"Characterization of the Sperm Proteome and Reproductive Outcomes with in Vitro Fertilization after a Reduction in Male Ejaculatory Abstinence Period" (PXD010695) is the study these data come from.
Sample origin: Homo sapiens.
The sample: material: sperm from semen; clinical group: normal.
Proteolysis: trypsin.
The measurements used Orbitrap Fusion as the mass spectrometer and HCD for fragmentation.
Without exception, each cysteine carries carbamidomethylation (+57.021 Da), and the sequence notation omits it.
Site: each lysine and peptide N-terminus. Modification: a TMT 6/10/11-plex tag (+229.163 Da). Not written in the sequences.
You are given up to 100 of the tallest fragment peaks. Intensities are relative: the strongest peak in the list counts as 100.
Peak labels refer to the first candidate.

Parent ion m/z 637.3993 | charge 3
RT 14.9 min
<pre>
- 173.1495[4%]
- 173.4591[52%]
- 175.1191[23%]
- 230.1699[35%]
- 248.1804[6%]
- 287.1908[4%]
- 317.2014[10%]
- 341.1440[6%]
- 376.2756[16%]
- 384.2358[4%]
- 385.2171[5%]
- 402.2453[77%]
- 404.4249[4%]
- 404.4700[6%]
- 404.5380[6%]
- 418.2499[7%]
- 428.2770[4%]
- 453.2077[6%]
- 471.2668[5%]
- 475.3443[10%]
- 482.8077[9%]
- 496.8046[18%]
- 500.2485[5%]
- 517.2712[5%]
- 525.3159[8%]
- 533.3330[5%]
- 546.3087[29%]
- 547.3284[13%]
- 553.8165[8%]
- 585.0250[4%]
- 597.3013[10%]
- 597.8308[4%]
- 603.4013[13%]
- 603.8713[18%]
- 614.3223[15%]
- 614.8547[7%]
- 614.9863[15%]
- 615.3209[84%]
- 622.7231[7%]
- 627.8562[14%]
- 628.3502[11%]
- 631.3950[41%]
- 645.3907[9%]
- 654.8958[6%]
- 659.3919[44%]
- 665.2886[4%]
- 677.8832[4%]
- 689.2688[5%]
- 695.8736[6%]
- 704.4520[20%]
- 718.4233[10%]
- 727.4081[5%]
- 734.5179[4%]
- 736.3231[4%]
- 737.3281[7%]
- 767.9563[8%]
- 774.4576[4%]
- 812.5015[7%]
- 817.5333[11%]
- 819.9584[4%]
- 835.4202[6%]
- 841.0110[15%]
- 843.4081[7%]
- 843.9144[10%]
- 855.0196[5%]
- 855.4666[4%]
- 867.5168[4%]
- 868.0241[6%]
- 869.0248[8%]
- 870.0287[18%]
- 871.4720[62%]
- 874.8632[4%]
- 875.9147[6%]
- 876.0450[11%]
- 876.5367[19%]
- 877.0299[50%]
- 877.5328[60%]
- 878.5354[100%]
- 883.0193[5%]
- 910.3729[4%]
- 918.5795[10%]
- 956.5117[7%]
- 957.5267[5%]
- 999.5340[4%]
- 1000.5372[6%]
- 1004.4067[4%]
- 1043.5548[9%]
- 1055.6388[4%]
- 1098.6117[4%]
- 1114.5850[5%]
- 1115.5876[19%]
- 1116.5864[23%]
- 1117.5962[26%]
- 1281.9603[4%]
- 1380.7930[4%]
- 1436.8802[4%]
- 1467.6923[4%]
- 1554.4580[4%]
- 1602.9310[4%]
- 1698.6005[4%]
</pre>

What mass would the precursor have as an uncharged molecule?
M = (m/z − 1.00728) × 3 = 1909.176 Da.

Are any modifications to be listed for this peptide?
The answer is no.

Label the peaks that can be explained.
y1 at 376.2756, y2 at 475.3443, y3 at 603.4013, y4 at 704.4520, y5 at 817.5333, y6 at 918.5795, y7 at 1055.6388, y10++ at 812.5015, b1 at 287.1908, b4++ at 428.2770, b5++ at 496.8046, b6++ at 547.3284, b7++ at 603.8713, b9++ at 718.4233, b10++ at 767.9563, b8-H2O++ at 645.3907, p-H2O+++ at 631.3950, tag ion at 230.1699

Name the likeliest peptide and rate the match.
GPNKHTLTQVK - 0.99

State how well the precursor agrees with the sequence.
Calculated m/z 637.3979 implies an error of +2.3 ppm.

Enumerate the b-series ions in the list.
b1, b4, b5, b6, b7, b9 and b10.

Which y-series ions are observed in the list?
y1, y2, y3, y4, y5, y6, y7 and y10.